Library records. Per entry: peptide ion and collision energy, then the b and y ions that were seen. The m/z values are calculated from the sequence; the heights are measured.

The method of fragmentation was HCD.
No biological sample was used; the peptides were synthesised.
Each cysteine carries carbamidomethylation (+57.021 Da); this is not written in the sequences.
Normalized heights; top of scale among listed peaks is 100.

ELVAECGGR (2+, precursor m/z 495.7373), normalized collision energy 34
- 175.1190|48 y1
- 225.0999|2 y4++
- 232.1404|2 y2
- 243.1339|32 b2
- 289.1619|17 y3
- 325.1398|2 y6++
- 342.2024|2 b3
- 449.1925|38 y4
- 578.2351|42 y5
- 649.2722|100 y6
- 748.3406|49 y7

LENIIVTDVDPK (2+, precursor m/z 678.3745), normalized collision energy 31
- 147.1128|12 y1
- 243.1339|62 b2
- 244.1656|100 y2
- 357.1768|84 b3
- 359.1925|11 y3
- 443.7477|1 y8++
- 458.2609|15 y4
- 470.2609|25 b4
- 500.2897|3 y9++
- 573.2878|7 y5
- 583.3450|5 b5
- 674.3356|22 y6
- 682.4134|1 b6
- 773.4039|51 y7
- 783.4611|1 b7
- 886.4880|71 y8
- 997.5565|1 b9
- 999.5721|9 y9
- 1113.6150|21 y10
- 1209.6361|1 b11
- 1242.6576|2 y11

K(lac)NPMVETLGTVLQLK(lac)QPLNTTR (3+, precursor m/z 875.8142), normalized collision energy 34
- 175.1190|25 y1
- 276.1666|5 y2
- 315.1663|24 b2
- 377.2143|21 y3
- 412.2191|4 b3
- 491.2572|13 y4
- 543.2595|10 b4
- 642.3279|11 b5
- 701.3940|100 y6
- 771.3705|13 b6
- 829.4526|51 y7
- 1011.5507|5 b17++
- 1029.5687|63 y8
- 1142.6528|42 y9
- 1270.7114|23 y10
- 1383.7954|20 y11

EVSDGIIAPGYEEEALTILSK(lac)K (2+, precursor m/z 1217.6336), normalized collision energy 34
- 147.1128|6 y1
- 229.1183|11 b2
- 316.1503|5 b3
- 347.2289|20 y2
- 431.1772|6 b4
- 434.2609|32 y3
- 488.1987|27 b5
- 547.3450|36 y4
- 601.2828|41 b6
- 660.4291|19 y5
- 714.3668|6 b7
- 761.4767|40 y6
- 785.4039|4 b8
- 825.4352|14 y14++
- 860.9538|4 y15++
- 874.5608|23 y7
- 945.5979|21 y8
- 1074.6405|14 y9
- 1203.6831|16 y10
- 1332.7257|13 y11
- 1495.7891|6 y12
- 1552.8104|14 y13
- 1649.8633|100 y14
- 1720.9004|29 y15
- 1833.9844|12 y16

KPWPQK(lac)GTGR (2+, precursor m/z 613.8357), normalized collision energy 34
- 175.1190|7 y1
- 226.1550|19 b2
- 390.2096|4 y4
- 408.2221|18 y7++
- 412.2343|18 b3
- 501.2618|8 y8++
- 549.7881|11 y9++
- 590.3256|4 y5
- 718.3842|3 y6
- 815.4370|100 y7
- 1001.5163|33 y8
- 1098.5691|35 y9

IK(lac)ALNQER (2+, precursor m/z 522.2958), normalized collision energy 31
- 175.1190|15 y1
- 304.1616|3 y2
- 314.2074|26 b2
- 330.1772|1 y5++
- 385.2445|12 b3
- 432.2201|5 y3
- 465.7538|14 y7++
- 498.3286|2 b4
- 546.2631|12 y4
- 612.3715|1 b5
- 659.3471|22 y5
- 730.3842|100 y6
- 740.4301|1 b6
- 930.5003|23 y7

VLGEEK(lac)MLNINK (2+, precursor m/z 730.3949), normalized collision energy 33
- 147.1128|24 y1
- 213.1598|51 b2
- 261.1557|55 y2
- 270.1812|20 b3
- 374.2398|24 y3
- 399.2238|5 b4
- 466.7653|4 y7++
- 488.2827|54 y4
- 528.2664|2 b5
- 601.3668|41 y5
- 680.8607|2 y11++
- 728.3825|5 b6
- 732.4073|48 y6
- 859.4230|3 b7
- 932.5234|39 y7
- 1061.5659|32 y8
- 1086.5499|3 b9
- 1190.6085|11 y9
- 1199.6340|3 b10
- 1247.6300|100 y10
- 1360.7141|9 y11

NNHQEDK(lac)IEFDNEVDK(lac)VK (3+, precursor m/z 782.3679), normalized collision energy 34
- 147.1128|46 y1
- 246.1812|22 y2
- 366.1520|17 b3
- 446.2973|31 y3
- 469.7018|21 b7++
- 494.2106|21 b4
- 561.3243|51 y4
- 623.2532|17 b5
- 660.3926|39 y5
- 738.2802|43 b6
- 789.4352|21 y6
- 903.4782|30 y7
- 938.3962|100 b7
- 1018.5051|62 y8
- 1051.4803|31 b8
- 1059.0052|26 y16++
- 1165.5735|46 y9
- 1180.5229|24 b9
- 1294.6161|35 y10

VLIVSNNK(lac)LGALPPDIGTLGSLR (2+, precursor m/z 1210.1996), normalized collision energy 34
- 175.1190|7 y1
- 213.1598|13 b2
- 288.2030|2 y2
- 326.2438|10 b3
- 375.2350|1 y3
- 425.3122|2 b4
- 432.2565|6 y4
- 512.3442|1 b5
- 545.3406|3 y5
- 626.3872|1 b6
- 646.3882|2 y6
- 703.4097|8 y7
- 740.4301|2 b7
- 816.4938|29 y8
- 931.5208|7 y9
- 940.5462|6 b8
- 1028.5735|6 y10
- 1066.6017|2 b21++
- 1125.6262|100 y11
- 1181.6888|1 b11
- 1238.7103|17 y12
- 1309.7474|6 y13
- 1366.7689|26 y14
- 1479.8529|15 y15
- 1679.9690|2 y16
- 1794.0120|1 y17
- 1995.0869|1 y19

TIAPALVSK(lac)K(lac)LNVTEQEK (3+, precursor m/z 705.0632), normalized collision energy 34
- 147.1128|28 y1
- 215.1390|100 b2
- 276.1554|12 y2
- 286.1761|28 b3
- 367.1900|2 y6++
- 383.2289|7 b4
- 404.2140|18 y3
- 454.2660|32 b5
- 533.2566|25 y4
- 567.3501|7 b6
- 580.8115|3 y9++
- 634.3043|89 y5
- 666.4185|9 b7
- 680.8696|12 y10++
- 724.3856|5 y11++
- 733.3727|40 y6
- 753.4505|4 b8
- 847.4156|92 y7
- 953.5666|2 b9
- 960.4996|72 y8
- 1160.6157|43 y9
- 1360.7318|12 y10
- 1447.7639|32 y11
- 1546.8323|12 y12
- 1659.9164|3 y13

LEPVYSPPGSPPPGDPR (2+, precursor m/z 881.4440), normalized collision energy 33
- 175.1190|15 y1
- 243.1339|7 b2
- 272.1717|100 y2
- 340.1867|4 b3
- 439.2551|3 b4
- 537.2723|11 y11++
- 602.3184|2 b5
- 689.3505|3 b6
- 735.3784|21 y7
- 760.3806|3 y15++
- 822.4105|3 y8
- 879.4319|3 y9
- 976.4847|11 y10
- 1027.5095|2 b10
- 1073.5375|33 y11
- 1160.5695|17 y12
- 1323.6328|11 y13
- 1519.7540|3 y15

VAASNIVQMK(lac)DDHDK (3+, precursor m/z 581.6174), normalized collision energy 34
- 147.1128|8 y1
- 171.1128|66 b2
- 200.1030|1 y3++
- 242.1499|9 b3
- 262.1397|12 y2
- 329.1819|2 b4
- 399.1987|31 y3
- 415.1880|1 y6++
- 443.2249|9 b5
- 480.7082|4 y7++
- 514.2256|19 y4
- 544.7375|6 y8++
- 556.3090|12 b6
- 594.2717|11 y9++
- 629.2526|29 y5
- 650.8137|5 y10++
- 707.8352|5 y11++
- 751.3512|9 y12++
- 786.8698|8 y13++
- 822.3883|7 y14++
- 829.3687|44 y6
- 960.4091|71 y7
- 1088.4677|62 y8
- 1187.5361|100 y9
- 1300.6201|11 y10
- 1414.6631|4 y11
- 1501.6952|1 y12